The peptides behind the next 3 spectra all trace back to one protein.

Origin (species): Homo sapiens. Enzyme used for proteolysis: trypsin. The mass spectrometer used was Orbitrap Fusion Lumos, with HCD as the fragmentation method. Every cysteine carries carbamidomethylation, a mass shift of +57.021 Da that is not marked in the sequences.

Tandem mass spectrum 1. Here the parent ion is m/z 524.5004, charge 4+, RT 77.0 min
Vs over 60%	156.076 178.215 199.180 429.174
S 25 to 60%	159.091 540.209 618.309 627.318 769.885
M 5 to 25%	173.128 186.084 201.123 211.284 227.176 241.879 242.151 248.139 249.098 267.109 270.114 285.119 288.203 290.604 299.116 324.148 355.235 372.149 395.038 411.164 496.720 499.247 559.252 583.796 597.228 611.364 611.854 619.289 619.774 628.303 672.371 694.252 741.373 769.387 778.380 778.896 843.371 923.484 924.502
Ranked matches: {"LIQFHFHWGSLDGQGSEH": "99%"}
Labelled peaks:
y1: 156.076
immonium W: 159.091
internal SL-CO: 173.128
a2: 199.180
internal SL: 201.123
b2: 227.176
internal IQ: 242.151
y2-H2O: 267.109
y5-H2O(2+): 270.114
y2: 285.119
y6-NH3(2+): 299.116
internal HW: 324.148
b3: 355.235
y3: 372.149
y4-H2O: 411.164
y4: 429.174
y5-NH3: 540.209
b9(2+): 583.796
y6-NH3: 597.228
b10-H2O(2+): 618.309
b10(2+): 627.318
b12(2+): 741.373
b13(2+): 769.885
b7: 923.484

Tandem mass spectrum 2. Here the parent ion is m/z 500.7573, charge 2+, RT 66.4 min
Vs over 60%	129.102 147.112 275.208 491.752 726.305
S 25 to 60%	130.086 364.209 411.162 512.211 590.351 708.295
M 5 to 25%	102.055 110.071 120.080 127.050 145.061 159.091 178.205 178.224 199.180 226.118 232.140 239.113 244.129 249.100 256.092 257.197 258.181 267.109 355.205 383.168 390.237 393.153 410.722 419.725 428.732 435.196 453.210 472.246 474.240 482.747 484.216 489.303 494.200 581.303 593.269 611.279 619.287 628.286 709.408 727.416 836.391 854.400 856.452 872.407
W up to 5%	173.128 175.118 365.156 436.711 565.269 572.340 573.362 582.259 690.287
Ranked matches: {"GSEHTVDKK": "99%"}
Labelled peaks:
immonium E: 102.055
immonium H: 110.071
b2-H2O: 127.050
y1-H2O: 129.102
y1-NH3: 130.086
b2: 145.061
y1: 147.112
internal HT: 239.113
internal DK: 244.129
internal EH-H2O: 249.100
b3-H2O: 256.092
y2-H2O: 257.197
y2-NH3: 258.181
internal EH: 267.109
y2: 275.208
y6-H2O(2+): 355.205
y6(2+): 364.209
a4: 383.168
y3: 390.237
b4-H2O: 393.153
b4: 411.162
y7-H2O(2+): 419.725
y7(2+): 428.732
internal HTVD: 453.210
y8(2+): 472.246
a5: 484.216
y4: 489.303
prec-H2O(2+): 491.752
b5-H2O: 494.200
b5: 512.211
y5-H2O: 572.340
y5: 590.351
b6-H2O: 593.269
b6: 611.279
b7-H2O: 708.295
b7: 726.305
y6: 727.416
b8-H2O: 836.391
b8: 854.400
y7: 856.452

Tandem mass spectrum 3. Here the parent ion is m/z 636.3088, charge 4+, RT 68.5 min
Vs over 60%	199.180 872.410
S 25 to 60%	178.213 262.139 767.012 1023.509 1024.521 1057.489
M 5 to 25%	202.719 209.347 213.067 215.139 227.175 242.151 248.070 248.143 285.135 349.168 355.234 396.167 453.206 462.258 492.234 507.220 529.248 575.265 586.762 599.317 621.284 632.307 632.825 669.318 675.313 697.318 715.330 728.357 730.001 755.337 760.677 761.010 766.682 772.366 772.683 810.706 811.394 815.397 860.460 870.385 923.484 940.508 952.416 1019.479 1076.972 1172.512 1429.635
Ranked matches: {"LIQFHFHW[+3.9949]GSLDGQGSEHTVDK": "90%"}
Labelled peaks:
a2: 199.180
b2: 227.175
internal IQ: 242.151
y2: 262.139
internal FH: 285.135
b3: 355.234
internal HTVD: 453.206
y4: 462.258
y10(2+): 529.248
y11(2+): 586.762
y5: 599.317
y14(2+): 715.330
y6: 728.357
y19(3+): 730.001
y20(3+): 772.683
y7: 815.397
y16-NH3(2+): 870.385
y8: 872.410
b7: 923.484
y10: 1057.489
y11: 1172.512

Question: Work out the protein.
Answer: Carbonic anhydrase 2 (CA2, P00918).

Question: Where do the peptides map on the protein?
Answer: LIQFHFHWGSLDGQGSEH (90-107), LIQFHFHWGSLDGQGSEHTVDK (90-111), GSEHTVDKK (104-112).

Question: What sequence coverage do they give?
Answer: The covered part amounts to 23 of 260 residues (9%).